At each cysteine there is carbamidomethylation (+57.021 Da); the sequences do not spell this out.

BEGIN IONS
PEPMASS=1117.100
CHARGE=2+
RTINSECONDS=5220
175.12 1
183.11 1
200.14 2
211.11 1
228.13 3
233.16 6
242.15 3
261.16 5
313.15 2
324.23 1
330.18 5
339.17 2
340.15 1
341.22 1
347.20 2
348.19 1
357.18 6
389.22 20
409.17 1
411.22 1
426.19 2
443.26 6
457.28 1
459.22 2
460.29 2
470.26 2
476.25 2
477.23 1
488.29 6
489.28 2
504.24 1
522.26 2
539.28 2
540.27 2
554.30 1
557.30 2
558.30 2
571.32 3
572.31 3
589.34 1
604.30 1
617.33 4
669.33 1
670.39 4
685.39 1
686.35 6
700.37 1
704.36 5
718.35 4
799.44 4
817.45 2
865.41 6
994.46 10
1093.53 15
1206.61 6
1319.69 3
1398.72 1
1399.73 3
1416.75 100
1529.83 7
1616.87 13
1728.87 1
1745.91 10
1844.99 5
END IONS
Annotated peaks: 175.12 is y1; 347.20 is y3; 476.25 is y4; 604.30 is y5; 718.35 is y6; 865.41 is y7; 994.46 is y8; 1093.53 is y9; 1206.61 is y10; 1319.69 is y11; 1416.75 is y12; 1529.83 is y13; 1616.87 is y14; 1745.91 is y15; 261.16 is b2; 389.22 is b3; 488.29 is b4; 617.33 is b5; 704.36 is b6; 817.45 is b7; 459.22 is y4-NH3; 1399.73 is y12-NH3; 700.37 is y12-NH3++; 1728.87 is y15-NH3; 686.35 is b6-H2O; 799.44 is b7-H2O; 233.16 is a2; 460.29 is a4; 589.34 is a5; 200.14 is internal QV-CO; 228.13 is internal QV; 242.15 is internal IQ; 324.23 is internal LPL; 339.17 is internal QVE-H2O; 341.22 is internal IQV; 357.18 is internal QVE; 470.26 is internal IQVE
Shortlist:
- FIQVESLPLIVEFNQETAR (confidence 99%)
Modifications: none
Molecular formula: C102H161N25O31
Calculated mass: 2232.1790 Da
Matched intensity: 82%
Bonds covered: 16 of 18
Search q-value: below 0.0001
Protein match: Protein disulfide-isomerase (100121753, A0A7M7G6G1)
Position in protein: 227-245
Taxon: Nasonia vitripennis
Measured neutral mass: 2232.185 Da
Residues whose order the peaks leave open: F1-I2, T17-A18

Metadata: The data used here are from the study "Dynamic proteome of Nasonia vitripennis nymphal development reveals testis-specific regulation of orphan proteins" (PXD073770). Taxon: Nasonia vitripennis. Protease for the digest: trypsin. The instrument was Q Exactive HF.